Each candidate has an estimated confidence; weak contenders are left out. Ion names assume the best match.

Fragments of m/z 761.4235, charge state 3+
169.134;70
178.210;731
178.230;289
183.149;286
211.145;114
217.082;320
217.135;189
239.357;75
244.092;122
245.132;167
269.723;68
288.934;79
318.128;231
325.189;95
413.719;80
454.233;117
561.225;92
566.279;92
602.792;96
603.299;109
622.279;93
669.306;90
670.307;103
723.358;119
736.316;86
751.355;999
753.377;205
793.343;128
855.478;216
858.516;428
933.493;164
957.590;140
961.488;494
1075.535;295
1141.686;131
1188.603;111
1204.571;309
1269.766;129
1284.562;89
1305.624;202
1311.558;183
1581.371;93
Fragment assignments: a2 217.135, b2 245.132, y15²⁺ 855.478, y7 858.516, y8 957.590, y11 1269.766
Proposed peptide: IMLNTPEDVQALVSGK[GG]LALR - good, 90%
Mods: a diglycine remnant of ubiquitin on K16
Mass error: +1.0 ppm
Share of listed intensity explained: 15%
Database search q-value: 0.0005
Protein match: 26S proteasome non-ATPase regulatory subunit 11 (PSMD11, O00231)
Protein's organism: Homo sapiens

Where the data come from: organism=Homo sapiens. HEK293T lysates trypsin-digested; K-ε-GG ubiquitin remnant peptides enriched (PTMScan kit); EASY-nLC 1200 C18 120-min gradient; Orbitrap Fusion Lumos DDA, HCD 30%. Recorded for this sample: strain: HEK293T; material: cells; genotype: mysterin wild type overexpression; extract: K-ε-GG ubiquitin remnant peptide enrichment. The protein sample was treated with trypsin for digestion. Fragmentation was carried out by HCD, with Orbitrap Fusion Lumos as the instrument.